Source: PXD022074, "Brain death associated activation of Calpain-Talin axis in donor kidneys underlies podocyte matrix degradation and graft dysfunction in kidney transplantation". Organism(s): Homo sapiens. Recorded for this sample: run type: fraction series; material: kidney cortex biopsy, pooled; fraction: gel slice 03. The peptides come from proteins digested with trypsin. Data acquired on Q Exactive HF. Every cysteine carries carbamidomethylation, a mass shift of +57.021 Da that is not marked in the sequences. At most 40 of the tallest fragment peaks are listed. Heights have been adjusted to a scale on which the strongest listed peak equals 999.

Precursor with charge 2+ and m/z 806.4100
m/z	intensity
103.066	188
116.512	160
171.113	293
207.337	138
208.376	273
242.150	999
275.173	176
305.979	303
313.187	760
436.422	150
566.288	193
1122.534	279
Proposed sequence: GLAAITM(+15.99)DKEYQQK [very likely]
Modified residues: oxidation on M7 | Monoisotopic mass: 1610.7974 Da | Precursor mass error: +5.0 ppm | Backbone bonds with an ion: 5 of 13 | From protein: Intermembrane lipid transfer protein VPS13C (VPS13C, Q709C8) | Taxon: Homo sapiens | Neutral mass: 1610.805 Da | Stretches of unproven order: G1-L2, I5-E10, Y11-Q12, Q13-K14
Interpreted peaks: b(2)+ at 171.113, b(3)+ at 242.150, y(2)+ at 275.173, b(4)+ at 313.187, y(4)+ at 566.288